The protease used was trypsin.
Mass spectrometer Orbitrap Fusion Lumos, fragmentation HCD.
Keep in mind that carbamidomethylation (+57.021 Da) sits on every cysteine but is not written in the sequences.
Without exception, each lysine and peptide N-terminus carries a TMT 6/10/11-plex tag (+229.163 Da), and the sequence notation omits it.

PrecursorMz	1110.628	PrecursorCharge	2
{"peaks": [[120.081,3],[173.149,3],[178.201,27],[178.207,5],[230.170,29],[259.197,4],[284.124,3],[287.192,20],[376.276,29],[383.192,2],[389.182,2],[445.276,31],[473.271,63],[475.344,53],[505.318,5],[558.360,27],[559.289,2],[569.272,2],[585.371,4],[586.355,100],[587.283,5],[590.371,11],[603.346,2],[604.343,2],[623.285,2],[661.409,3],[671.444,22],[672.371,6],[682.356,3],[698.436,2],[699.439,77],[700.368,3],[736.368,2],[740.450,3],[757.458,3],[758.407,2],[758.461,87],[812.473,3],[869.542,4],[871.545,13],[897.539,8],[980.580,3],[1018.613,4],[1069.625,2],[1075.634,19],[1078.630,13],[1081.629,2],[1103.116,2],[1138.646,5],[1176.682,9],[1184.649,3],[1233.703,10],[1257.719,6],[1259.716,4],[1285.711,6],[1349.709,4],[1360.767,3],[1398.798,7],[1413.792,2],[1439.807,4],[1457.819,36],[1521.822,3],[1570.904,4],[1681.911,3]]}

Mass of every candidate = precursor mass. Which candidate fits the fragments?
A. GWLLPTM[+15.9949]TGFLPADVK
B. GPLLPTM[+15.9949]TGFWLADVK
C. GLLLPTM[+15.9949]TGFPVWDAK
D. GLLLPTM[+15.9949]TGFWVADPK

A, namely GWLLPTM[+15.9949]TGFLPADVK. Matches (b and y ions) = 16 for A, 5 for B, 2 for C and 3 for D.

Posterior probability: 99%
Fragment annotation: [(586.355, "b3"), (758.461, "y5"), (699.439, "b4"), (473.271, "b2"), (475.344, "y2"), (1457.819, "y12-CH4SO"), (445.276, "a2"), (376.276, "y1"), (230.170, "tag ion"), (558.360, "a3"), (671.444, "a4"), (287.192, "b1"), (1075.634, "y8"), (871.545, "y6"), (1078.630, "parent-CH4SO²⁺"), (590.371, "y3"), (1176.682, "y9"), (897.539, "b6"), (1398.798, "b11-CH4SO"), (1285.711, "b10-CH4SO"), (1138.646, "b9-CH4SO"), (1259.716, "y10-CH4SO"), (1018.613, "y7"), (869.542, "a6"), (1349.709, "b10"), (259.197, "a1"), (1570.904, "y13-CH4SO"), (1360.767, "y11-CH4SO"), (740.450, "y5-H2O"), (661.409, "y4"), (1521.822, "y12"), (284.124, "internal PAD"), (120.081, "immonium F"), (980.580, "b7-CH4SO"), (1681.911, "b14-CH4SO"), (383.192, "internal PADV"), (1081.629, "b8-CH4SO")]